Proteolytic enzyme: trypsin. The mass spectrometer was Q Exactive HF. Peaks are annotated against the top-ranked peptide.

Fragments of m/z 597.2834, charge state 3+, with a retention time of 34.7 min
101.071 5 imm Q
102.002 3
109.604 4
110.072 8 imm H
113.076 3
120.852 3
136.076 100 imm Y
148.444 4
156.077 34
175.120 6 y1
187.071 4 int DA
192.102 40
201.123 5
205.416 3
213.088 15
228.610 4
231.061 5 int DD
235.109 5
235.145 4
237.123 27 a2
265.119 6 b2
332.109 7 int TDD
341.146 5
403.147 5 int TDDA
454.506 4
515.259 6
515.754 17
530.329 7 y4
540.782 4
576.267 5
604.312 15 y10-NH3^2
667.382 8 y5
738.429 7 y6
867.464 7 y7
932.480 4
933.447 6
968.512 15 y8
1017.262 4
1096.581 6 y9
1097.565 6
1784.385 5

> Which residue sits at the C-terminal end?
Arginine, symbol R.

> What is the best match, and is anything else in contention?
YTDDAQQTEAHLEIR
Estimated probability: 0.99
Lower-ranked matches: none found

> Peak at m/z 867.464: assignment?
The peak at m/z 867.464 is the ion y7, which here means the last 7 residues (EAHLEIR), charge 1+.

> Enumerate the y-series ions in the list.
y1, y4, y5, y6, y7, y8 and y9.